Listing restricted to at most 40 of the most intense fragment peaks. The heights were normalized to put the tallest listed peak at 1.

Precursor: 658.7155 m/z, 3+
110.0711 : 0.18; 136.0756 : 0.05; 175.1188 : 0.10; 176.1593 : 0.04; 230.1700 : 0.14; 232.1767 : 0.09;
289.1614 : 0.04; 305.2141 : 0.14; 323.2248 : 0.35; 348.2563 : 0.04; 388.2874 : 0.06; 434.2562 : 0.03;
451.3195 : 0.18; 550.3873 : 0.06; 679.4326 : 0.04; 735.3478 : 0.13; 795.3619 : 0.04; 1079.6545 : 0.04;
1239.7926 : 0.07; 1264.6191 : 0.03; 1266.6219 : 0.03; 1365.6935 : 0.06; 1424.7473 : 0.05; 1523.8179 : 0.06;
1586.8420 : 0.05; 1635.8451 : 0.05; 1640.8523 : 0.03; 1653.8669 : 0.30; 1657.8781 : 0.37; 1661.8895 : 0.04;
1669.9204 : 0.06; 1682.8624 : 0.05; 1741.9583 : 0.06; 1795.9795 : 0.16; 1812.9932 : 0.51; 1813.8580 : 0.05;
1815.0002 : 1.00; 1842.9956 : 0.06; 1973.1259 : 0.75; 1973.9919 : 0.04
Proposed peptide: [+304.2071]-EGEDQK[+304.2071]EVK[+304.2071] (0.90)
Elemental formula: C67[13C]21H147N15[15N]6O28; Bonds covered: 5 of 8; From protein: Dynactin subunit 4 (Dctn4, Q9QUR2); Protein positions: 214-222; Organism: Rattus norvegicus; Neutral mass: 1973.125 Da; Residues the ladder does not order: G2-D4, Q5-K6
Peak assignments:
110.0711 : 0.18 = unknown; 136.0756 : 0.05 = unknown; 175.1188 : 0.10 = unknown; 176.1593 : 0.04 = unknown; 230.1700 : 0.14 = unknown; 232.1767 : 0.09 = unknown;
289.1614 : 0.04 = unknown; 305.2141 : 0.14 = tag ion; 323.2248 : 0.35 = unknown; 348.2563 : 0.04 = unknown; 388.2874 : 0.06 = unknown; 434.2562 : 0.03 = b1;
451.3195 : 0.18 = y1; 550.3873 : 0.06 = y2; 679.4326 : 0.04 = y3; 735.3478 : 0.13 = b4; 795.3619 : 0.04 = unknown; 1079.6545 : 0.04 = unknown;
1239.7926 : 0.07 = y5; 1264.6191 : 0.03 = unknown; 1266.6219 : 0.03 = unknown; 1365.6935 : 0.06 = unknown; 1424.7473 : 0.05 = b7; 1523.8179 : 0.06 = b8;
1586.8420 : 0.05 = unknown; 1635.8451 : 0.05 = unknown; 1640.8523 : 0.03 = unknown; 1653.8669 : 0.30 = unknown; 1657.8781 : 0.37 = unknown; 1661.8895 : 0.04 = unknown;
1669.9204 : 0.06 = unknown; 1682.8624 : 0.05 = unknown; 1741.9583 : 0.06 = unknown; 1795.9795 : 0.16 = unknown; 1812.9932 : 0.51 = unknown; 1813.8580 : 0.05 = unknown;
1815.0002 : 1.00 = unknown; 1842.9956 : 0.06 = unknown; 1973.1259 : 0.75 = unknown; 1973.9919 : 0.04 = unknown

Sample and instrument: The sample was prepared from Rattus norvegicus. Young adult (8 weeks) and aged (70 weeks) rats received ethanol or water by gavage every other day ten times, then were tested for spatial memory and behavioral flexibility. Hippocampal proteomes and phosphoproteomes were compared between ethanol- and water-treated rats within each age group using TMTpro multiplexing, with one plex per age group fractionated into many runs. Experimental condition: material: hippocampus; time: aged (70 weeks old at start); tmt mix: ethanol gavage and water gavage rats; fraction: 17. The proteins were cleaved with trypsin. Instrument = Q Exactive HF.